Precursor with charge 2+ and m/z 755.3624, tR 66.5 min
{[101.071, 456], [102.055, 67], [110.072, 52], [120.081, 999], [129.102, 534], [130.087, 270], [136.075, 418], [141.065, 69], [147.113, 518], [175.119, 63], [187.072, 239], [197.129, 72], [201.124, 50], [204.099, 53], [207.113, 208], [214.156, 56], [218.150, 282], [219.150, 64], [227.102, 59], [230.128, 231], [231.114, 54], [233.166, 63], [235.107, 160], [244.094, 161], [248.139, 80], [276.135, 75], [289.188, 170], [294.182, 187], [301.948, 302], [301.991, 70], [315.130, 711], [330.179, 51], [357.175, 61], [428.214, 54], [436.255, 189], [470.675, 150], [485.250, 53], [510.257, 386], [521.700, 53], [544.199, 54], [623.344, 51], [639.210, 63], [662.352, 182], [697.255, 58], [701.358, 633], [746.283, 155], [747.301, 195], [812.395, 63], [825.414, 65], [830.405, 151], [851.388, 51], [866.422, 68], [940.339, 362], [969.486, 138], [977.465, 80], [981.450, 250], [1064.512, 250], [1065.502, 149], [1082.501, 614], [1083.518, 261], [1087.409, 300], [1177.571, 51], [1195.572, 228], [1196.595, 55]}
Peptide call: ADQLTDDQISEFK [good]
Modified residues: none
Chemical formula: C64H100N16O26
Monoisotopic mass: 1508.6995 Da
Intensity explained: 47%
Bonds covered: 9 of 12
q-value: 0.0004
Measured neutral mass: 1508.710 Da
Stretches of unproven order: A1-D2, D7-Q8, S10-E11
Assignments: 147.11 y1 | 294.18 y2 | 510.26 y4 | 623.34 y5 | 866.42 y7 | 981.45 y8 | 1082.50 y9 | 1195.57 y10 | 187.07 b2 | 315.13 b3 | 428.21 b4 | 129.10 y1-H2O | 130.09 y1-NH3 | 1177.57 y10-H2O | 357.18 int. DQL | 101.07 Q immonium | 102.06 E immonium | 120.08 F immonium

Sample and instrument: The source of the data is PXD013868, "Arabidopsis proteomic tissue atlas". Source organism: Arabidopsis thaliana. Conditions of this sample: strain: Columbia-0; genotype: wild type. Peptides were produced with trypsin as the protease. Measured on Q Exactive HF (HCD).